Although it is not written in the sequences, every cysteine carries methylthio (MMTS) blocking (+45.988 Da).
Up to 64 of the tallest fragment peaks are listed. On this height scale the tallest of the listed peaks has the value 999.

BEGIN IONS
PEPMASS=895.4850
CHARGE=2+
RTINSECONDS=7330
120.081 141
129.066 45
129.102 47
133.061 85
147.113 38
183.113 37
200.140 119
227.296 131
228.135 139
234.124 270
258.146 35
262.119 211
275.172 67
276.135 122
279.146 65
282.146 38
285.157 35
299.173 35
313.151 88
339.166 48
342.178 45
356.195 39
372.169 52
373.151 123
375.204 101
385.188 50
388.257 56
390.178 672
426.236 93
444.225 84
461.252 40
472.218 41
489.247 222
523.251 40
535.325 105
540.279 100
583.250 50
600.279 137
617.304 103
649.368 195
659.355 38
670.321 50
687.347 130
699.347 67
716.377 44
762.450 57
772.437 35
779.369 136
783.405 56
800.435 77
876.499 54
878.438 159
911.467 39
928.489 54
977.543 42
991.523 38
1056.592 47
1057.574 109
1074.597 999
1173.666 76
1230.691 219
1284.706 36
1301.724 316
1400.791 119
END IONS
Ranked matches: {"NFQVAGVPTNINFLQK": 0.99}
Elemental formula: C82H128N22O23; Theoretical neutral mass: 1788.9523 Da; Explained intensity: 81%; Observed mass: 1788.955 Da; Specificity: one end was not made by the enzyme; Order taken from the database: N1-F2
Peak identities:
120.081 → F immonium
129.066 → internal-AG
129.102 → y(1)-H2O
147.113 → y(1)
200.140 → internal-QV-CO
228.135 → internal-QV
234.124 → a(2)
258.146 → y(2)-NH3
262.119 → b(2)
275.172 → y(2)
276.135 → internal-FQ
299.173 → internal-QVA
313.151 → internal-PTN
342.178 → internal-NIN
356.195 → internal-QVAG
372.169 → b(3)-H2O
373.151 → b(3)-NH3
375.204 → internal-FQV
388.257 → y(3)
390.178 → b(3)
426.236 → internal-PTNI
461.252 → a(4)
472.218 → b(4)-NH3
489.247 → b(4)
535.325 → y(4)
540.279 → internal-PTNIN
600.279 → b(6)-NH3
617.304 → b(6)
649.368 → y(5)
687.347 → internal-PTNINF
699.347 → b(7)-NH3
716.377 → b(7)
762.450 → y(6)
876.499 → y(7)
977.543 → y(8)
1056.592 → y(9)-H2O
1057.574 → y(9)-NH3
1074.597 → y(9)
1173.666 → y(10)
1230.691 → y(11)
1284.706 → y(12)-NH3
1301.724 → y(12)
1400.791 → y(13)

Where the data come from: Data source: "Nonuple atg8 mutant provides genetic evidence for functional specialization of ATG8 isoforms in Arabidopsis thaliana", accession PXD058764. Organism: Arabidopsis thaliana. Sample conditions: strain: Col-0; material: seedlings, 7-day-old; extract: streptavidin pull-down of biotinylated proteins, on-bead trypsin digest. Peptides were generated by digestion with trypsin. The fragmentation method was HCD, and the measurements were made on Orbitrap Exploris 480.